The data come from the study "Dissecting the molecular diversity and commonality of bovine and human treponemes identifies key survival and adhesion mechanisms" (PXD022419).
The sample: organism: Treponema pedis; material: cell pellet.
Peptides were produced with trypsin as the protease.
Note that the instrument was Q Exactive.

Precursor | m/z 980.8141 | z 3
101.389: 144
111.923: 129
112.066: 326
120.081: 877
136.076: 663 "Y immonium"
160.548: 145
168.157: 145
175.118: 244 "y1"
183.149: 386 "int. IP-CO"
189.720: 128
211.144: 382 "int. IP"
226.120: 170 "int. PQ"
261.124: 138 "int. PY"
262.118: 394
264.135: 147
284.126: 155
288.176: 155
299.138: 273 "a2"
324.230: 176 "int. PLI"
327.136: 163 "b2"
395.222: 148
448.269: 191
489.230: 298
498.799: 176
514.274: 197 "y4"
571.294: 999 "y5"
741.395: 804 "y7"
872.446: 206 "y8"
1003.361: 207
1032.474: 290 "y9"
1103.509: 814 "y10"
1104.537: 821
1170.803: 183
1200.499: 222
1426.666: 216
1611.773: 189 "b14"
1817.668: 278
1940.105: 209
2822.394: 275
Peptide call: YYESPYLDVSIPSPLIAC(+57.02)MGLGPQNR
Match confidence: 90%
Close rivals: none
Modified residues: carbamidomethylation on C18
Share of listed intensity explained: 51%
Bonds covered: 9 of 25
Protein match: Lipoprotein (TPE_0957, S5ZZ34)
Position in protein: 126-151